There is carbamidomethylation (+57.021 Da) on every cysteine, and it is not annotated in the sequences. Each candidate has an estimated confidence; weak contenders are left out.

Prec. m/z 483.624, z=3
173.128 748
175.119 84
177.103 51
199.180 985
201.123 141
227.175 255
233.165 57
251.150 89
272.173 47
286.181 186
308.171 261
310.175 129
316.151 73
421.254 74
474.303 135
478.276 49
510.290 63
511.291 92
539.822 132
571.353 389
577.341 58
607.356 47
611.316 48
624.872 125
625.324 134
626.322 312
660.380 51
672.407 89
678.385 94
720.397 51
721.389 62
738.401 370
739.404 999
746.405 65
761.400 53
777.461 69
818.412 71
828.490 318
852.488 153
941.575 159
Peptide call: TVGLHLGVTPSVLR
ID confidence: almost certain
PTMs: none
Monoisotopic mass: 1447.8511 Da
Matched intensity: 41%
Precursor neutral mass: 1447.850 Da
Ions assigned: {"173.128": "a2", "175.119": "y1", "201.123": "b2", "286.181": "y5++", "308.171": "internal GLH", "421.254": "internal GLHL", "474.303": "y4", "539.822": "y10++", "571.353": "y5", "624.872": "y12++", "660.380": "b7-H2O", "672.407": "y6", "678.385": "b7", "777.461": "b8", "828.490": "y8", "941.575": "y9"}

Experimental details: Species sampled: Cricetulus griseus. Sample conditions: strain: CHO-K1 (monoclonal antibody producing); material: cells; medium: SFM-II; treatment: temperature shift to 31 °C. Digestion of the proteins employed trypsin. These are HCD spectra acquired on Orbitrap Eclipse.